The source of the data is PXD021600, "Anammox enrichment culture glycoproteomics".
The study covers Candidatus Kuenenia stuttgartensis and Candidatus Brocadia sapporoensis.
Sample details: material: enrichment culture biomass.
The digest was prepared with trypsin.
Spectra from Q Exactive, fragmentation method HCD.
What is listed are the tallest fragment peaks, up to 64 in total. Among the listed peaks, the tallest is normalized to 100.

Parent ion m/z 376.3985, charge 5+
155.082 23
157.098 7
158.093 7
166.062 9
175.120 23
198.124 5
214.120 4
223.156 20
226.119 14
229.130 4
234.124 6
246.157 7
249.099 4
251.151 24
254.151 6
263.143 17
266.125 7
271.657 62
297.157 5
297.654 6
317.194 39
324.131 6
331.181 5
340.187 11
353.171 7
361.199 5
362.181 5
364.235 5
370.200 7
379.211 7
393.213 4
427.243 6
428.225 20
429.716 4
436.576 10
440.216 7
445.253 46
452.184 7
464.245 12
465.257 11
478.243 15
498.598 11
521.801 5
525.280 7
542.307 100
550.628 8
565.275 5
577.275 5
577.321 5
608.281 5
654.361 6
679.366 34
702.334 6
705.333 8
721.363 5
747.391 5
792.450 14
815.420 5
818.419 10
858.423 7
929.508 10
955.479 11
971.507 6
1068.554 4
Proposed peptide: MPGVGEHQIHIHPQAAR, near certain
Modified residues: none
Monoisotopic mass: 1876.9479 Da
Precursor mass error: +4.4 ppm
Explained intensity: 78%
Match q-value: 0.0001
Protein: Nitrite oxidoreductase subunit A (narG, Q1PZD8)
Organism: Kuenenia stuttgartiensis
Precursor neutral mass: 1876.956 Da
Order not shown by the fragments: M1-P2, G3-V4, G5-E6, H7-Q8
Peaks accounted for:
m/z 155.082: internal PG
m/z 157.098: internal GV
m/z 158.093: y1-17
m/z 175.120: y1
m/z 198.124: internal PQ-28
m/z 214.120: internal GVG
m/z 223.156: internal IH-28
m/z 226.119: internal PQ
m/z 229.130: y2-17
m/z 246.157: y2
m/z 251.151: internal IH
m/z 254.151: internal PGV
m/z 263.143: y5-17^2
m/z 266.125: internal HQ
m/z 271.657: y5^2
m/z 297.157: internal PQA
m/z 317.194: y3
m/z 324.131: internal GEH
m/z 340.187: y6^2
m/z 364.235: internal IHI
m/z 379.211: internal HQI
m/z 427.243: y4-18
m/z 428.225: y4-17
m/z 436.576: y11^3
m/z 440.216: internal PGVGE
m/z 445.253: y4
m/z 465.257: y8^2
m/z 498.598: y13^3
m/z 521.801: y9^2
m/z 525.280: y5-17
m/z 542.307: y5
m/z 550.628: y15^3
m/z 577.275: internal PGVGEH
m/z 577.321: y10-17^2
m/z 654.361: y11^2
m/z 679.366: y6
m/z 747.391: y13^2
m/z 792.450: y7
m/z 929.508: y8